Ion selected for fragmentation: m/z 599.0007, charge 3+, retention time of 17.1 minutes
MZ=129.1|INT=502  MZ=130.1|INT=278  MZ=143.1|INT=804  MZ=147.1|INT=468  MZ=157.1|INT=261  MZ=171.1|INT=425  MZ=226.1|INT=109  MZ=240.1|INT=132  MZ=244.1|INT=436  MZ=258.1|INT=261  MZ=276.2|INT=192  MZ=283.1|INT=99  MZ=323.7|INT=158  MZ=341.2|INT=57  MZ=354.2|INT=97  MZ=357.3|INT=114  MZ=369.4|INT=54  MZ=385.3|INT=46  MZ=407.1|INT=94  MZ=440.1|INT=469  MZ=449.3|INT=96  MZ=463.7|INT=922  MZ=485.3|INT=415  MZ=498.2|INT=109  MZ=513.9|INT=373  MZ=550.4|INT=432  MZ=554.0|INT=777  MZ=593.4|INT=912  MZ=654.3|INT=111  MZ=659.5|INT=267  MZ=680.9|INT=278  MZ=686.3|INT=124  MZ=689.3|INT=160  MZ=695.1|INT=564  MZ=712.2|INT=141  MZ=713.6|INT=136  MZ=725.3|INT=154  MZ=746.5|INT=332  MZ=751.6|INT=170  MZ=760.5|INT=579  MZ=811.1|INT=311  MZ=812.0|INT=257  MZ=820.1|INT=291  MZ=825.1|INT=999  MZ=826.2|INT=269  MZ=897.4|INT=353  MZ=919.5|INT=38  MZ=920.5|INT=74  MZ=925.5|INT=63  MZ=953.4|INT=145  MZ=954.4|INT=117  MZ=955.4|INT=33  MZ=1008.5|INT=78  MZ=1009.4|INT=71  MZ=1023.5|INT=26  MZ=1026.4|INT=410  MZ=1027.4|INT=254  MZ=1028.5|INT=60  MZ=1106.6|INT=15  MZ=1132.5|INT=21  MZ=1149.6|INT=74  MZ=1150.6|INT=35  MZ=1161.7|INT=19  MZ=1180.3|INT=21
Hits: {"RHPVRPIIHPNAMEK": "99%"}
Modified residues: none
Formula: C79H131N27O19S
Share of listed intensity explained: 49%
Backbone bonds with an ion: 8 of 14
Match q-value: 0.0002
Precursor neutral mass: 1793.980 Da
Interpreted peaks: 147.1 (y1), 407.1 (y3), 689.3 (y6), 1149.6 (y10), 820.1 (y14(2+)), 323.7 (b5(2+)), 485.3 (b8(2+)), 1106.6 (b9), 554.0 (b9(2+)), 659.5 (b11(2+)), 440.1 (b11(3+)), 695.1 (b12(2+)), 463.7 (b12(3+)), 760.5 (b13(2+)), 825.1 (b14(2+)), 550.4 (b14(3+)), 258.1 (y2-H2O), 725.3 (b6-H2O), 129.1 (a1 or y1-H2O), 686.3 (b12-H2O(2+) or b12-NH3(2+)), 751.6 (y13(2+) or b13-H2O(2+)), 1150.6 (y10 13C)

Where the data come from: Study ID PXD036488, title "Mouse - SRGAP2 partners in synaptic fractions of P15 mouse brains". Source organism: Mus musculus. Recorded for this sample: strain: Swiss; material: brain synaptic membrane fraction; time: postnatal day 15; extract: co-immunoprecipitation, on-bead tryptic digest. Digestion of the proteins employed trypsin. Fragmentation was carried out by HCD, with Orbitrap Fusion as the instrument. The fragment scans are low resolution (about ±0.5 m/z).